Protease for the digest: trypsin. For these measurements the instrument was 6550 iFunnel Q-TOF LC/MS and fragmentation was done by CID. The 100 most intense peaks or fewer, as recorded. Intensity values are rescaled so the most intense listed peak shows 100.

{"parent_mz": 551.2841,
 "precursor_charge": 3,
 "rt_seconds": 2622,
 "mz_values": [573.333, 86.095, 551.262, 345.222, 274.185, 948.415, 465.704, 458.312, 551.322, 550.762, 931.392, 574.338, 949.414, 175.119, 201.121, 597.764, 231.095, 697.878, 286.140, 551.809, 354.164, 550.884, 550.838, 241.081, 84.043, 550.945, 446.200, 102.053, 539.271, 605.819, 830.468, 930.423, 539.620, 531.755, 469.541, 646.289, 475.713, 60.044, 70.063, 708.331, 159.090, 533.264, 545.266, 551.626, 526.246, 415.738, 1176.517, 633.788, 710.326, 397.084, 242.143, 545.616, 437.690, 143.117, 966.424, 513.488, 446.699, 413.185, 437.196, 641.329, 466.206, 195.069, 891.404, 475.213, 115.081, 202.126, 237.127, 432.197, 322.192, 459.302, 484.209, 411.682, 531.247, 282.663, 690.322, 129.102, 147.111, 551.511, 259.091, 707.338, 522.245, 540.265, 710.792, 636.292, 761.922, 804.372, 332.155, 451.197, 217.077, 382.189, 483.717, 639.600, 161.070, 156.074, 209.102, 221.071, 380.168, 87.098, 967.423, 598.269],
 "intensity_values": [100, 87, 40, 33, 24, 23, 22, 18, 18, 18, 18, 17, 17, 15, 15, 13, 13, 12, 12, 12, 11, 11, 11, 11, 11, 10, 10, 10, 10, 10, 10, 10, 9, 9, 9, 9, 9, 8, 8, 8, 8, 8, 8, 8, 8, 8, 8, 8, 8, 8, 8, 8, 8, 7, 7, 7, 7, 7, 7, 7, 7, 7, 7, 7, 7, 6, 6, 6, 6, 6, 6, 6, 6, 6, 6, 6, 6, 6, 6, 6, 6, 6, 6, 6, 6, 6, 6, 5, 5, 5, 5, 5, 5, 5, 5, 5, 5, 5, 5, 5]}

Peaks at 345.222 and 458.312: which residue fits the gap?
gap=113.090; residue=leucine or isoleucine (L/I); residue mass=113.084

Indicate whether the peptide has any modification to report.
None.

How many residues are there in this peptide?
16 amino acid residues.

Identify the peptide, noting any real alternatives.
* EELAHGANSGLDIAVR 99%

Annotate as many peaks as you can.
60.04,immonium S
84.04,immonium E-H2O
86.10,immonium L/I
87.10,immonium L/I 13C
102.05,a1
175.12,y1
209.10,AH internal
231.10,a2
241.08,b2-H2O
259.09,b2
274.19,y2
286.14,GLD internal
345.22,y3
354.16,b3-H2O
380.17,HGAN internal
411.68,b8++
415.74,y8++
446.20,b9-H2O++
446.70,b9-H2O++ 13C
458.31,y4
483.72,b10++
531.25,b11-H2O++
540.27,b11++
545.62,parent-NH3+++
573.33,y5
574.34,y5 13C
597.76,b12++
598.27,b12++ 13C
690.32,b7-H2O
708.33,b7
804.37,b8-H2O
830.47,y8
891.40,b9-H2O
948.42,b10-H2O
949.41,b10-H2O 13C
966.42,b10
967.42,b10 13C
1176.52,b12-H2O